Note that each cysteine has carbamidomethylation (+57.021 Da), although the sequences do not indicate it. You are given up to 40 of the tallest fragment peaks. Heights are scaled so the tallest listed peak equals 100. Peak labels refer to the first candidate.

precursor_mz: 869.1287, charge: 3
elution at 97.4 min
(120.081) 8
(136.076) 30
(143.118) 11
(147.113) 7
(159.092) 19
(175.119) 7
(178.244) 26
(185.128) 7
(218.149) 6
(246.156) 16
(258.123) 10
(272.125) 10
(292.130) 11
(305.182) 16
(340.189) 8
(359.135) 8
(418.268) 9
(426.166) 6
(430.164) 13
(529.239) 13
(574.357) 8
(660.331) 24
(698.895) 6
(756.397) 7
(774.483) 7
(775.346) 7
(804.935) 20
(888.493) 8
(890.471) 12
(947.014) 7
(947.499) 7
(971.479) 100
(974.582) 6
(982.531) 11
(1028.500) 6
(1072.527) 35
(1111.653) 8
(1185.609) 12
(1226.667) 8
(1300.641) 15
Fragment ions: 147.113 [y1 +K]; 218.149 [y2 +A]; 305.182 [y3 +S]; 418.268 [y4 +I]; 574.357 [y6 +GV]; 774.483 [y8 +TV]; 974.582 [y10 +TV]; 1111.653 [y11 +H]; 1226.667 [y12 +D]; 698.895 [y14^2 +GL]; 756.397 [y15^2 +D]; 804.935 [y16^2 +P]; 890.471 [y18^2 +GN]; 947.014 [y19^2 +I]; 982.531 [y20^2 +A]; 272.125 [b3 +VGD]; 529.239 [b5 +WA]; 1185.609 [b24-H2O^2]; 359.135 [int(GDW)]; 159.092 [imm. W]
Peptide call: VGDWAIAIGNPDGLDHTVTVGVISAK (0.99)
Formula: C116H185N31O37 | Calculated mass: 2604.3548 Da | Error: +3.6 ppm | Bond coverage: 17 of 25 | Order not fixed by the main ion series: V1-D3, W4-A5, G9-N10, G13-L14, T17-V18, T19-V20, G21-V22
Likely co-fragmented peptide: AGYFDLTPVDLGEDAR, 2+, precursor 869.92. Ions: 175.119 [y1]; 246.156 [y2]; 292.130 [b3]; 660.331 [y6]; 971.479 [y9]; 1072.527 [y10]; 1300.641 [y12]

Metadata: Organism(s): Moorella thermoacetica ATCC 39073. Sample conditions: strain: ATCC 39073. The digesting enzyme was trypsin. Precursors were fragmented using HCD; instrument: Orbitrap Fusion Lumos.